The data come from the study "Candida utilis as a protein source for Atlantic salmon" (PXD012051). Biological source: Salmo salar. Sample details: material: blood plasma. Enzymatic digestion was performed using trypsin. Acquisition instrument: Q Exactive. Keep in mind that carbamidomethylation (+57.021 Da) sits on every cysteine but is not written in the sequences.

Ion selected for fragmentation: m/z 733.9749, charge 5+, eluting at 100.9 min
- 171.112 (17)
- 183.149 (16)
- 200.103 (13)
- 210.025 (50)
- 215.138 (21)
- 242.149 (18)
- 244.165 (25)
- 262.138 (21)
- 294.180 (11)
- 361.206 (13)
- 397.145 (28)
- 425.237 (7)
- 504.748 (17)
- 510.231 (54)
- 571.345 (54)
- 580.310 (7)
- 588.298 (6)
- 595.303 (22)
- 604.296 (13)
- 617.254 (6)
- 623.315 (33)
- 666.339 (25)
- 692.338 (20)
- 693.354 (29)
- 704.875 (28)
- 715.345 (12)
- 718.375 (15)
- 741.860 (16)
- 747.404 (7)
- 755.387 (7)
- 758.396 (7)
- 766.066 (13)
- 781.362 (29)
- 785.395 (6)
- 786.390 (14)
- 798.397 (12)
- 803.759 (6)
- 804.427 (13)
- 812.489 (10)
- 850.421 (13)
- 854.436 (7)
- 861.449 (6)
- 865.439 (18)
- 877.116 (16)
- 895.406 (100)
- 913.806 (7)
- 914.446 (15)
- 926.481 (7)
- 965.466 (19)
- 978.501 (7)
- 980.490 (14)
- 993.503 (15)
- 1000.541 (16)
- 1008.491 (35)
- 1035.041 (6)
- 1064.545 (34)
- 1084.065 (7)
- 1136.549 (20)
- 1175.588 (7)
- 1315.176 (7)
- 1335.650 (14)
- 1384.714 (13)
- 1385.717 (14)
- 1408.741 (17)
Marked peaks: b4 = 510.231, b5 = 623.315, y12++ = 704.875, b3 = 397.145, b6-H2O = 692.338, y12 = 1408.741, y23+++ = 877.116, y20+++ = 766.066, y23++ = 1315.176, y7 = 854.436, y19++ = 1084.065, y21+++ = 803.759
Match: (+43.01)-SHELISQAQGYLEEGKTEITPLTDKIQEHAEK
ID confidence: 35%